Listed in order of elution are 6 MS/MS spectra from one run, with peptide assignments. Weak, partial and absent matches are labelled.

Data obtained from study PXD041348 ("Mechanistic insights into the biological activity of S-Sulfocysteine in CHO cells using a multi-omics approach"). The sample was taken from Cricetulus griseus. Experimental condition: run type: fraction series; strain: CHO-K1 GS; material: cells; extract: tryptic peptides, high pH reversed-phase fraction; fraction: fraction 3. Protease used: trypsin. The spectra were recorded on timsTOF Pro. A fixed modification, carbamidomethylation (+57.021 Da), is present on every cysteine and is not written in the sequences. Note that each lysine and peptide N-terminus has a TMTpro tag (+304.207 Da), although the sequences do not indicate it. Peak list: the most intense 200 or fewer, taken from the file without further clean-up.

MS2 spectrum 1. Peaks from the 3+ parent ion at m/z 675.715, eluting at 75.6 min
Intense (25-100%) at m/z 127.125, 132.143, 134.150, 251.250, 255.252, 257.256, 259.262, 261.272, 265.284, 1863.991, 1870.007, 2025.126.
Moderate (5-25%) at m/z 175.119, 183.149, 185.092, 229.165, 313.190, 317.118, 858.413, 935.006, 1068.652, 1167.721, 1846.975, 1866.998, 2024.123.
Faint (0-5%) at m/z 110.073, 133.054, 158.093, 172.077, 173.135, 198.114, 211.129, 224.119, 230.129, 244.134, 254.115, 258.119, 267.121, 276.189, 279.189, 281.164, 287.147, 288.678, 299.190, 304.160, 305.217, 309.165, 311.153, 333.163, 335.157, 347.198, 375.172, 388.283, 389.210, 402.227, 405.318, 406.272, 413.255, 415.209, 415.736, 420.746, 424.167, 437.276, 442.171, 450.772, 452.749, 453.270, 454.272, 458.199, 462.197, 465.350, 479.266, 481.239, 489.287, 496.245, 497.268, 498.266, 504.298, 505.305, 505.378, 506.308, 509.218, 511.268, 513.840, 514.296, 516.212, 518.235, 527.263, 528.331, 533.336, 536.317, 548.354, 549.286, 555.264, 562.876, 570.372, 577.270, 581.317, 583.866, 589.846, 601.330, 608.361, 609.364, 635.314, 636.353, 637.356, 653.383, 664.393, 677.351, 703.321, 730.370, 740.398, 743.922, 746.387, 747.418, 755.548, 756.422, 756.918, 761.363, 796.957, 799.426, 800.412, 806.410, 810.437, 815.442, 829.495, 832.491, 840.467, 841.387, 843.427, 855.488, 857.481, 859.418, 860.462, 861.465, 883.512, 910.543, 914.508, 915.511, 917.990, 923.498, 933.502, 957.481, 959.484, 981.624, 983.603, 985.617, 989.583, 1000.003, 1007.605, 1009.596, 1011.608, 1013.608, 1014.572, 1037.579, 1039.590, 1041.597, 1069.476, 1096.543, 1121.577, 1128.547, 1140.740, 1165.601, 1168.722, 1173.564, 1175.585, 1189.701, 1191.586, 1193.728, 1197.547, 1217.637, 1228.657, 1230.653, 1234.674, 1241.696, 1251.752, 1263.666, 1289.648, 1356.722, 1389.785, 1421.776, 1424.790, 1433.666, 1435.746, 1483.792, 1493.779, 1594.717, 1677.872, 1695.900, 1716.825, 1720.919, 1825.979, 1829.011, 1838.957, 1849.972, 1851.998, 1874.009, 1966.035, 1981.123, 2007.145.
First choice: TTEKVPCSPLER (probable)
Calculated monoisotopic mass: 2024.1222 Da
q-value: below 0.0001
Fragment annotation: tag reporter 127.125, tag reporter 134.150, tag reporter 132.143, p 2025.126, y7 858.413, b5 1167.721, y1 175.119, b4 1068.652, y8 957.481, y1-NH3 158.093, y11(2+) 810.437, b8(2+) 756.422, y4 514.296, y9 1389.785, y7-NH3 841.387, y5 601.330, b3 636.353, b8-H2O(2+) 747.418, y4-NH3 497.268, b5 isotope 1168.722, y6 761.363, y7 isotope 859.418, y2 304.160, a3 608.361, b8(2+) isotope 756.918, b3 isotope 637.356, a3 isotope 609.364

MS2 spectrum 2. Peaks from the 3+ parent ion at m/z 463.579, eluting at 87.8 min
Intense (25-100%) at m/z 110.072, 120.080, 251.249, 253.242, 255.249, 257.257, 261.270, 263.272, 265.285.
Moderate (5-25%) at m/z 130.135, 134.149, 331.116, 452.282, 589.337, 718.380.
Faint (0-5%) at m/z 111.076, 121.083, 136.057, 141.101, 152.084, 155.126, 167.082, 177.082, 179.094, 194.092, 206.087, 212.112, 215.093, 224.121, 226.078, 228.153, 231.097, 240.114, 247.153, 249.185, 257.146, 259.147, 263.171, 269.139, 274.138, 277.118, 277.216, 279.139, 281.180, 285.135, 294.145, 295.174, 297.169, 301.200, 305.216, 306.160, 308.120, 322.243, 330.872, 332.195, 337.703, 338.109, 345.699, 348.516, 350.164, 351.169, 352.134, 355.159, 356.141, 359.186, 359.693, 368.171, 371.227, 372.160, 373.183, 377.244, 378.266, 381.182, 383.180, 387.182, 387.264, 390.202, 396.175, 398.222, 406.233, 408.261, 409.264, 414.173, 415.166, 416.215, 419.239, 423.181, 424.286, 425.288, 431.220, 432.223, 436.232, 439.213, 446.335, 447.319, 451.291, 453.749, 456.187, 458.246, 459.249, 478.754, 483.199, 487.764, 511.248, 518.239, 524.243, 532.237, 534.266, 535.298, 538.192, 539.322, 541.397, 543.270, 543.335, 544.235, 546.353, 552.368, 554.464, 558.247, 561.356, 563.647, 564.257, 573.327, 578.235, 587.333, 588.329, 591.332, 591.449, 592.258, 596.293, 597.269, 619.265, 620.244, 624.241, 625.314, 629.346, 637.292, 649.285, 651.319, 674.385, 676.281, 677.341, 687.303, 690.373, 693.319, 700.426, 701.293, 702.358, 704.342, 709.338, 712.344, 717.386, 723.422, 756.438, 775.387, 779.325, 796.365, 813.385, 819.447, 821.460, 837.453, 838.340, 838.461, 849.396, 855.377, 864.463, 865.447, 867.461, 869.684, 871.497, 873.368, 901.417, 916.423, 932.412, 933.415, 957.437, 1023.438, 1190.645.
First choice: FHEPQEAAR (possible)
Fragment annotation: Imm-H 110.072, Imm-F 120.080, tag reporter 134.149, tag reporter 130.135, b1 452.282, b3 718.380, b2 589.337, Imm-H isotope 111.076, b2(2+) 295.174, a1 424.286, Imm-F isotope 121.083, b3(2+) 359.693, a1 isotope 425.288, int. EPQ 355.159, y5-NH3(2+) 279.139

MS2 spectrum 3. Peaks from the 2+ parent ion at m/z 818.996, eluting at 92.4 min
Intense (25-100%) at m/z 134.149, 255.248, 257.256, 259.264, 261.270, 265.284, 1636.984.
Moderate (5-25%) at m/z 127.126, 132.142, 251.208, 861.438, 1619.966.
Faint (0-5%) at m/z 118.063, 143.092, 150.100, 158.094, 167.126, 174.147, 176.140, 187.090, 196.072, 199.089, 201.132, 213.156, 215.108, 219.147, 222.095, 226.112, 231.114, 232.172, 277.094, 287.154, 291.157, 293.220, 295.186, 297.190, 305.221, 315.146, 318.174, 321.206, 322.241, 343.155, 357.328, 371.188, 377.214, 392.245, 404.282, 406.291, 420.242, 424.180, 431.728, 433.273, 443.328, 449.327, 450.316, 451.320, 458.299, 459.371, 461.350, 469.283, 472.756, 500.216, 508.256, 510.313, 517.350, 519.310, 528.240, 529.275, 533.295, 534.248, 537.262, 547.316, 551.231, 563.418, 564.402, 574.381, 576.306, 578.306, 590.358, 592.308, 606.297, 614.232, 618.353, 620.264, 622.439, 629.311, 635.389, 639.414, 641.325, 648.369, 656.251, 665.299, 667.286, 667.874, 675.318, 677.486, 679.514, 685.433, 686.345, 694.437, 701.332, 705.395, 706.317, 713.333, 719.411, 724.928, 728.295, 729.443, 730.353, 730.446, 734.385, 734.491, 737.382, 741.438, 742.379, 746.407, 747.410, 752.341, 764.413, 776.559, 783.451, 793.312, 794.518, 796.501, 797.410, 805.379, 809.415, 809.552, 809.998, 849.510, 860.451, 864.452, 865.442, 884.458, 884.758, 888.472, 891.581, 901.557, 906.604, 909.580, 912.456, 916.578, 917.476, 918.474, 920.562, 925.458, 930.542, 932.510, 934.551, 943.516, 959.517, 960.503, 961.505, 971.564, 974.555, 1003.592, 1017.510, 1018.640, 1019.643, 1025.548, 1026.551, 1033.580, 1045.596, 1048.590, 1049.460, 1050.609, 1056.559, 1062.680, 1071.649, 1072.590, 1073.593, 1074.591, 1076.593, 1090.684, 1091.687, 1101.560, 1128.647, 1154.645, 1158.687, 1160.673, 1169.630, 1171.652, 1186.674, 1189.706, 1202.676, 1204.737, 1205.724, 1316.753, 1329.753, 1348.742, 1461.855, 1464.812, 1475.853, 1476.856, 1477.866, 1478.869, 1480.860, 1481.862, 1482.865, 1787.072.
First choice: QNAQDVLLK (probable)
Calculated monoisotopic mass: 1635.9805 Da
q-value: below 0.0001
Fragment annotation: p 1636.984, tag reporter 134.149, tag reporter 132.142, tag reporter 127.126, b5 861.438, y2 564.402, b7 1073.593, y1 451.320, b8 1186.674, y4 776.559, b6 960.503, b2 547.316, y3 677.486, b4 746.407, b1 433.273, b3 618.353, y5 891.581, y7 1090.684, p-H2O(2+) 809.998, b6 isotope 961.505, a6 932.510, a8 1158.687, a7 1045.596, b7-NH3 1056.559, y7 isotope 1091.687, b7 isotope 1074.591, a3 590.358, y8 1204.737, b4 isotope 747.410

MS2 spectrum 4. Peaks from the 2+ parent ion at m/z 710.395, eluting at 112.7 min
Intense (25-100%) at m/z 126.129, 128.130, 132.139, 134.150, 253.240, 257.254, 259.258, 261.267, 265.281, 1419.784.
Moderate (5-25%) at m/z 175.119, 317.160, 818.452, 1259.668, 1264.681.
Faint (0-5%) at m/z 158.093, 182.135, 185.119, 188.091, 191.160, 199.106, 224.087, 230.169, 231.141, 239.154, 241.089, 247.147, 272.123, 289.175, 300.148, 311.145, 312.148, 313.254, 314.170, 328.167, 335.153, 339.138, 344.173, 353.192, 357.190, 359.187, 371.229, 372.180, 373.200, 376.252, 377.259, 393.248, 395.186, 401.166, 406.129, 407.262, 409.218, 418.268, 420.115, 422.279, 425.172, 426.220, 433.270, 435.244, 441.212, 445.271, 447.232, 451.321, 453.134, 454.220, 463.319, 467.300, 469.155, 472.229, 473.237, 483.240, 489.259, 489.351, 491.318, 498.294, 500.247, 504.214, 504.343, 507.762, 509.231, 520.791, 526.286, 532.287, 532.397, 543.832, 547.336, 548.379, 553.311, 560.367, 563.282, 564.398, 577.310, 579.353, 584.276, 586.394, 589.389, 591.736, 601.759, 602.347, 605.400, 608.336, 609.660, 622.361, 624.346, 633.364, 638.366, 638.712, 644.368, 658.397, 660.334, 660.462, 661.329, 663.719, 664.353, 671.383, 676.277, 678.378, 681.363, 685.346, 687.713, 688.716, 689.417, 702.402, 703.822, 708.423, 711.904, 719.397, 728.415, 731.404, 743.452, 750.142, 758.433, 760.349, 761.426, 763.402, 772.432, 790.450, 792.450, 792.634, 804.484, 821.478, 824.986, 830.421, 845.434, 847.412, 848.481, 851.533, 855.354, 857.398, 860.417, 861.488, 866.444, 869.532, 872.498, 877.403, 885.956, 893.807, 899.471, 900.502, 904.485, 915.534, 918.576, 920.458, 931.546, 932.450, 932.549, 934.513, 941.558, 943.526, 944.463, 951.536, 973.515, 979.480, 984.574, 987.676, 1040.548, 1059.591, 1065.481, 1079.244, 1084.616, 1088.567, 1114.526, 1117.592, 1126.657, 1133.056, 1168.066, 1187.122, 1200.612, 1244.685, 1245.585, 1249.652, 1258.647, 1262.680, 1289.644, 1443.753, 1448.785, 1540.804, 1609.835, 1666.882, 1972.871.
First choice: AALEELQWR (probable)
Calculated monoisotopic mass: 1418.7843 Da
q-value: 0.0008
Fragment annotation: p 1419.784, tag reporter 132.139, tag reporter 128.130, tag reporter 134.150, tag reporter 126.129, y1 175.119, b5 818.452, y1-NH3 158.093, b4 689.417, y4 602.347, y5-H2O(2+) 357.190, y2-NH3 344.173, b6 931.546, b1 376.252, b3 560.367, y7 973.515, b7 1059.591, b6 isotope 932.549, y3 489.259, y3-NH3 472.229, b1 isotope 377.259, y6 860.417, y3-NH3 isotope 473.237

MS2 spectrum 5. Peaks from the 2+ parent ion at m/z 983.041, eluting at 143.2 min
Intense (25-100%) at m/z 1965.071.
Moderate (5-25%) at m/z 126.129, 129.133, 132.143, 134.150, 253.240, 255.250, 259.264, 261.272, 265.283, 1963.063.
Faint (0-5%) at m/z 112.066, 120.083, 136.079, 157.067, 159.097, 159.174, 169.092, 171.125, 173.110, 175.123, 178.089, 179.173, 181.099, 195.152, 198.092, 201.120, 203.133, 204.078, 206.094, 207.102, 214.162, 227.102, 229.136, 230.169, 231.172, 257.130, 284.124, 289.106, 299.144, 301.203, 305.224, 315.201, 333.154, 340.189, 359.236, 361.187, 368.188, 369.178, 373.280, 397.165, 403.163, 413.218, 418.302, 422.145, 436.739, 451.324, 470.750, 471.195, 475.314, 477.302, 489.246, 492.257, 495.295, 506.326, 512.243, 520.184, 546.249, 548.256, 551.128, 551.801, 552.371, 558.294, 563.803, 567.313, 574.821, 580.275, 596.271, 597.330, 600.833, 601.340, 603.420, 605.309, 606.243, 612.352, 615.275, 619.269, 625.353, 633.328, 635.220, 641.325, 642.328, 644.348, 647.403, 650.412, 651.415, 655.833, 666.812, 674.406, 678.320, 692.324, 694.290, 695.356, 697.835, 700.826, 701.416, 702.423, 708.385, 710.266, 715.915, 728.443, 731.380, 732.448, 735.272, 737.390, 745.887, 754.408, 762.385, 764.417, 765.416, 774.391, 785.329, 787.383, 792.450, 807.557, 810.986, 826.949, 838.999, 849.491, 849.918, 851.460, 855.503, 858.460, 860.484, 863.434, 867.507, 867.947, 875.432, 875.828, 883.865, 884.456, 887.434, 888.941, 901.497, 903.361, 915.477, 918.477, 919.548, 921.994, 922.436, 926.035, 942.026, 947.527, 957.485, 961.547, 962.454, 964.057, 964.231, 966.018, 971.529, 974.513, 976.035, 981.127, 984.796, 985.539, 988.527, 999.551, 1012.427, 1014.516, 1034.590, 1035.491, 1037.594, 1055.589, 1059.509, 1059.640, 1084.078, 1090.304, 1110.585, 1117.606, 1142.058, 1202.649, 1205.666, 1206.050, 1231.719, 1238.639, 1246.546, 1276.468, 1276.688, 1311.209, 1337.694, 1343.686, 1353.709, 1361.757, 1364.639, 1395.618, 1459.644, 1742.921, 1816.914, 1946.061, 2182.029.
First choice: LGPEFFDQPAVTLAR (possible)
Fragment annotation: p 1965.071, tag reporter 134.150, tag reporter 132.143, tag reporter 126.129, tag reporter 129.133, Imm-F 120.083, y8 855.503, p-NH3(2+) 974.513, b4 701.416, b1 418.302, b2 475.314, b7 1110.585, y10 1117.606, y3 359.236, b8 1238.639, b4 isotope 702.423, y13(2+) 745.887, y14(2+) 774.391

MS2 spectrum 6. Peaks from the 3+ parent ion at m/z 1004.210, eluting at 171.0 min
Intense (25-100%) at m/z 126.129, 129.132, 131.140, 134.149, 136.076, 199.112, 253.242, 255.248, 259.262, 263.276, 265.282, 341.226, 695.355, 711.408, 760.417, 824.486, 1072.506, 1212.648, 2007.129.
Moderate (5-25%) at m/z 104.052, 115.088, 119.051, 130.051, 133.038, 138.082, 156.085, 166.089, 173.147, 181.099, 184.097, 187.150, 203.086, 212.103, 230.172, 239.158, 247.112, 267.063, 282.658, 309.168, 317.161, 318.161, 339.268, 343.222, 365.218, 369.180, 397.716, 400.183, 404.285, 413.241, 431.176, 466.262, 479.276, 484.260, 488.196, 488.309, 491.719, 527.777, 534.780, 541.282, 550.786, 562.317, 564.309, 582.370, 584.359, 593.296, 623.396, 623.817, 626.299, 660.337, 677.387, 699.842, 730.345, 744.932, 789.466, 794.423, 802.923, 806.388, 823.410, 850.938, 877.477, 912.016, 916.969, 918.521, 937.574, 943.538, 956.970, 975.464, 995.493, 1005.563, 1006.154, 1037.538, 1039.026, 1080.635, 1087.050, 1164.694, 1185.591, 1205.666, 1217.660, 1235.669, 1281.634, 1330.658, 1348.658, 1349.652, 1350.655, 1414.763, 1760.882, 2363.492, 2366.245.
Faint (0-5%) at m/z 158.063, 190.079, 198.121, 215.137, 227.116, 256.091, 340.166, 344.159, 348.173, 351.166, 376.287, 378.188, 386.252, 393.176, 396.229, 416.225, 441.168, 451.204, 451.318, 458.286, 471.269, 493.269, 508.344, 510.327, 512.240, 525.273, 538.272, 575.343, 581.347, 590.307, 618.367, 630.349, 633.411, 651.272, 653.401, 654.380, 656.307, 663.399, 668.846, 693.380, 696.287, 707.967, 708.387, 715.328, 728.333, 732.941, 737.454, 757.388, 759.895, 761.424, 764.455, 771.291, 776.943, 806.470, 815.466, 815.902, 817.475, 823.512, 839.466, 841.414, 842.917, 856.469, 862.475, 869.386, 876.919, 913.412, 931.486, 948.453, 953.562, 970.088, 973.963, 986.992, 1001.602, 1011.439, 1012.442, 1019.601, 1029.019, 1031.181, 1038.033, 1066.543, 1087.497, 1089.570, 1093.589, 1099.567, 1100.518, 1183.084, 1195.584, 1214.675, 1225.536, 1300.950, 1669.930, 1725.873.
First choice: VPSGDPQNISDVDAFNLLLEMK (probable)
Calculated monoisotopic mass: 3009.5978 Da
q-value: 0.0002
Fragment annotation: tag reporter 131.140, tag reporter 134.149, tag reporter 126.129, tag reporter 129.132, y4 824.486, b9 1212.648, y3 711.408, b5 760.417, y5 937.574, b1 404.285, y7 1164.694, Imm-M 104.052, y2 582.370, y18 2366.245, y1 451.318, b6-H2O 839.466, b8 1099.567, b5 isotope 761.424, y12(2+) 856.469, a1 376.287, y4-H2O 806.470